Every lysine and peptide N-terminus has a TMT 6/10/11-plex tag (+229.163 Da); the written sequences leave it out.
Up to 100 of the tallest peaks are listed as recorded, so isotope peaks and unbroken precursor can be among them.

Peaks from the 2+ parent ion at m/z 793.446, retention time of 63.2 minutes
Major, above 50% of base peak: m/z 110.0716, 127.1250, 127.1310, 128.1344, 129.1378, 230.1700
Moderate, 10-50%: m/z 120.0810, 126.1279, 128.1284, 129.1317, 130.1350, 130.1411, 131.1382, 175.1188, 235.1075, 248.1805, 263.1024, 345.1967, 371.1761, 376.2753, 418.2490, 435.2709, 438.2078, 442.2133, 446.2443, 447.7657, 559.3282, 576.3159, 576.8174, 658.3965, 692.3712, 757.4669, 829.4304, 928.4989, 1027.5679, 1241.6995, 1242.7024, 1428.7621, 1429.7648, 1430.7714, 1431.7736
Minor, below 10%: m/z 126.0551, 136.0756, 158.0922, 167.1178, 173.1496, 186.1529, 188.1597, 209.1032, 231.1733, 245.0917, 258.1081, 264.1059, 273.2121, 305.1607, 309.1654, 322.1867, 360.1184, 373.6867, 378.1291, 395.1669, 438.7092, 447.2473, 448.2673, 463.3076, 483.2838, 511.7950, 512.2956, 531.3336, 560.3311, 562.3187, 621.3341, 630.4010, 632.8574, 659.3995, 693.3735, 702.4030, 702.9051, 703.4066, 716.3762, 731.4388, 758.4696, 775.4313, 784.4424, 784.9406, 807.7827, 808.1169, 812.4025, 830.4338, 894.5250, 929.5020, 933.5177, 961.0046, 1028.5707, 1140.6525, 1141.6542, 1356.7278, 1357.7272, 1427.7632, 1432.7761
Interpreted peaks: 175.12 y1 | 322.19 y2 | 435.27 y3 | 621.33 y5 | 692.37 y6 | 829.43 y7 | 928.50 y8 | 1027.57 y9 | 1140.65 y10 | 1241.70 y11 | 345.20 b1 | 446.24 b2 | 559.33 b3 | 658.40 b4 | 757.47 b5 | 894.53 b6 | 447.77 b6++ | 483.28 b7++ | 511.80 b8++ | 576.32 b9++ | 632.86 b10++ | 158.09 y1-NH3 | 305.16 y2-NH3 | 812.40 y7-NH3 | 562.32 y10-NH3++ | 418.25 a2 | 531.33 a3 | 630.40 a4 | 784.44 precursor-H2O++ | 784.94 precursor-NH3++ | 209.10 internal HA | 258.11 internal AGE | 395.17 internal HAGE | 110.07 imm. H | 120.08 imm. F | 230.17 tag ion | 126.13 reporter ion | 127.13 reporter ion | 127.13 reporter ion | 128.13 reporter ion | 128.13 reporter ion | 129.13 reporter ion | 129.14 reporter ion | 130.14 reporter ion | 130.14 reporter ion | 131.14 reporter ion | 231.17 tag ion 13C | 447.25 b2 13C | 448.27 b6++ 13C | 512.30 b8++ 13C | 560.33 b3 13C | 576.82 b9++ 13C | 659.40 b4 13C | 693.37 y6 13C | 758.47 b5 13C | 830.43 y7 13C | 929.50 y8 13C | 1028.57 y9 13C | 1141.65 y10 13C | 1242.70 y11 13C
Match: DTIVVHAGELFR [very strong, 99%]
PTMs: only the fixed ones
Calculated monoisotopic mass: 1584.8827 Da
Matched intensity: 77%
Backbone bonds with an ion: 11 of 11
Organism: Equus caballus

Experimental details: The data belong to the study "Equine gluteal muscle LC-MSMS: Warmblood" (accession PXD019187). The sample material stems from Equus caballus. Conditions of this sample: strain: Warmblood; material: gluteus medius muscle; mixed groups: myofibrillar myopathy and control horses in one TMT10 set; extract: RIPA buffer protein extract, tryptic peptides. For digestion, trypsin was used. Analysis was carried out on Q Exactive HF.